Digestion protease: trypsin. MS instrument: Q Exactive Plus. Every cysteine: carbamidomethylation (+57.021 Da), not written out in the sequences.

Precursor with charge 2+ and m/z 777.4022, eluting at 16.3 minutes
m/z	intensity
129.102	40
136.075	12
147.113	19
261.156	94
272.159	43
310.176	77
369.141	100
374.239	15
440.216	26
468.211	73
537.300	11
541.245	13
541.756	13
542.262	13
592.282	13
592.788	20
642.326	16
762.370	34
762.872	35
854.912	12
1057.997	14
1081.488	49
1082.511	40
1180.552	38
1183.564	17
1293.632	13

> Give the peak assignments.
147.113 y1 +K, 261.156 y2 +N, 374.239 y3 +I, 1082.511 y9, 541.756 y9^2, 1183.564 y10 +T, 592.282 y10^2, 272.159 b3 +SAI, 1081.488 b10, 541.245 b10^2, 1180.552 b11 +V, 1293.632 b12 +I, 129.102 y1-H2O, 468.211 b9-NH3^2, 542.262 y9^2 13C

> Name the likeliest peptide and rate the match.
SAIVTHDNNEVINK
Certainty: 99%

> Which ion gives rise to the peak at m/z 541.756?
The peak at m/z 541.756 comes from y9^2, that is, the last 9 residues (HDNNEVINK), charge 2+.

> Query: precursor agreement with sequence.
Compared with the calculated m/z (777.3995), the error amounts to +3.4 ppm.

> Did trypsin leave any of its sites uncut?
None.